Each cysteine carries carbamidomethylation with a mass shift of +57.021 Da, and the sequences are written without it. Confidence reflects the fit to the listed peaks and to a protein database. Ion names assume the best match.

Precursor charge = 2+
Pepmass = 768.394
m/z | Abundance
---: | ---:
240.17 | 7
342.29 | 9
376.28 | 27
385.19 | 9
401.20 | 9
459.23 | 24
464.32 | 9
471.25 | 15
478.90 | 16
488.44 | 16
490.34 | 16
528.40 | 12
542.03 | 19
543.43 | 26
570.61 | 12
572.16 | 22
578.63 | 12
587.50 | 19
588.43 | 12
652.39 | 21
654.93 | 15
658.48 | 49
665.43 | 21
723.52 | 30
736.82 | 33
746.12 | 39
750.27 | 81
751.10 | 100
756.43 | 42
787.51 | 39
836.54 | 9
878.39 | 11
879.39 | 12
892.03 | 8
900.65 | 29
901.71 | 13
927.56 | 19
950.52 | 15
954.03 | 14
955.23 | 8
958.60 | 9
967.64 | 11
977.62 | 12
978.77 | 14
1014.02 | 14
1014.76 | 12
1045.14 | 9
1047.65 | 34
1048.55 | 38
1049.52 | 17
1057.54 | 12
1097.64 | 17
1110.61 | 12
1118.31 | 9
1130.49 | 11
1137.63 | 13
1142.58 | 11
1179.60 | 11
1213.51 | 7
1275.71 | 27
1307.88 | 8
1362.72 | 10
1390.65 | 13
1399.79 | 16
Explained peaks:
376.28,b3+
471.25,b4-H2O+ or y4-NH3+
488.44,y4+
587.50,y5+
658.48,y6+
787.51,y7+
878.39,b7+
900.65,y8+
901.71,y8+ M+1
1047.65,y9+
1048.55,b9+
1049.52,b9+ M+1
1275.71,y11+
Leading candidate: M(ox)LDLM(ox)LEAVNNIK, 0.99
Calculated monoisotopic mass: 1534.7735 Da | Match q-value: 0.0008 | From protein: Polypeptide N-acetylgalactosaminyltransferase 3 (GALNT3, Q14435) | Residues: 62-74 | Organism: Homo sapiens | Precursor neutral mass: 1534.773 Da

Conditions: Species: Homo sapiens. The sample: strain: MCF-7; material: cells; extract: immunoprecipitate, in-gel trypsin digest. Digestion of the proteins employed trypsin. Fragment m/z values are accurate only to about 0.5.